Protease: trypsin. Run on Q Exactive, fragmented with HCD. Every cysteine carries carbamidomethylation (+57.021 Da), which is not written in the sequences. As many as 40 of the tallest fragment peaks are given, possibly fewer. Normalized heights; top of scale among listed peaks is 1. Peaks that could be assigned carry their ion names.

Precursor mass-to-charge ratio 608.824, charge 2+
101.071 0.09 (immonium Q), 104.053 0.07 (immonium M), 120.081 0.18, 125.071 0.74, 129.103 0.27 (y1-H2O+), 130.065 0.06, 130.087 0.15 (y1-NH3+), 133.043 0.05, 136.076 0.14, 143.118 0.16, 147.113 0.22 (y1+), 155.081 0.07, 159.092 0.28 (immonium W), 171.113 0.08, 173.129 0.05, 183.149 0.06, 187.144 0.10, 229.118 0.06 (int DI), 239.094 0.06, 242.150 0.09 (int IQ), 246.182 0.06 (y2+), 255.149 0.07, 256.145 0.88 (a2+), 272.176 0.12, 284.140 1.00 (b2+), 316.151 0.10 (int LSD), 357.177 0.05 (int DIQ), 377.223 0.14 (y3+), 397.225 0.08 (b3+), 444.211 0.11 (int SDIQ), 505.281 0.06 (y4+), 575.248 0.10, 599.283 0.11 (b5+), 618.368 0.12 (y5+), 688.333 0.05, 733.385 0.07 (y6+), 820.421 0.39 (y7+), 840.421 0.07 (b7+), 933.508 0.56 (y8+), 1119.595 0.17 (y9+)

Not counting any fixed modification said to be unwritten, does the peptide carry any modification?
The answer is no.

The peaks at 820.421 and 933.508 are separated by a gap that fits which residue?
Gap: 113.087 | Match: leucine or isoleucine (L/I) | Residue mass: 113.084

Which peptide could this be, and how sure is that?
PWLSDIQMVK
Estimated confidence: near certain, 99%